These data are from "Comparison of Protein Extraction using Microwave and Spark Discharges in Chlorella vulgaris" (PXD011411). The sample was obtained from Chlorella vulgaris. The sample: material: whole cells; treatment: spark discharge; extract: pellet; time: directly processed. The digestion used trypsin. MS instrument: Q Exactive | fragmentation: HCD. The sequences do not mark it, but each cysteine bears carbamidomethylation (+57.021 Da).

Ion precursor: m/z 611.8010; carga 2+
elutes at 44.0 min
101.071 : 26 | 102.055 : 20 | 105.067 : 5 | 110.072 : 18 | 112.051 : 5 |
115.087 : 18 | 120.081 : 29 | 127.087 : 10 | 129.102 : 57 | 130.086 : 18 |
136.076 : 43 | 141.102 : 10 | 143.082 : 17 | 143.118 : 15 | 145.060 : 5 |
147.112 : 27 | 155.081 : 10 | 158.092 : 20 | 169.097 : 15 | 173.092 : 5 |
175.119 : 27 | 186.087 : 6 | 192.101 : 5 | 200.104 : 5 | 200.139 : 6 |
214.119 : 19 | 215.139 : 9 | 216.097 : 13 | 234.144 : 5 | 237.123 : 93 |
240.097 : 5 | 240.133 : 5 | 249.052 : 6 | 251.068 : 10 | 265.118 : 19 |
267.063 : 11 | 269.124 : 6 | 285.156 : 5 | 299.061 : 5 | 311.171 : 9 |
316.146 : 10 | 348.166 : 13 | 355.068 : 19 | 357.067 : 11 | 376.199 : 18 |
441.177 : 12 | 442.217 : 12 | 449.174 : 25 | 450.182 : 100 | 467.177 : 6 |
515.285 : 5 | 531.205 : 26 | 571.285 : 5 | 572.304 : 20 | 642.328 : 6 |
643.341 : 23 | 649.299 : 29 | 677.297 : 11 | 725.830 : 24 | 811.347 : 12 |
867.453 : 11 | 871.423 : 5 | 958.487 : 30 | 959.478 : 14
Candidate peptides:
1. TYSDLAGPEAAK - 0.99
PTMs: none | Formula: C53H83N13O20 | Error: -0.2 ppm | Share of listed intensity explained: 36% | Backbone bonds with an ion: 6 of 11 | From protein: Uncharacterized protein (D9Q98_004864, A0A9D4TN15) | Position in protein: 145-156 | Precursor neutral mass: 1221.587 Da
Identified fragments: {"147.112": "y(1)+", "515.285": "y(5)+", "572.304": "y(6)+", "643.341": "y(7)+", "958.487": "y(10)+", "265.118": "b(2)+", "467.177": "b(4)+", "129.102": "y(1)-H2O+", "130.086": "y(1)-NH3+", "200.139": "y(2)-H2O+", "449.174": "b(4)-H2O+", "237.123": "a(2)+", "102.055": "imm. E", "136.076": "imm. Y"}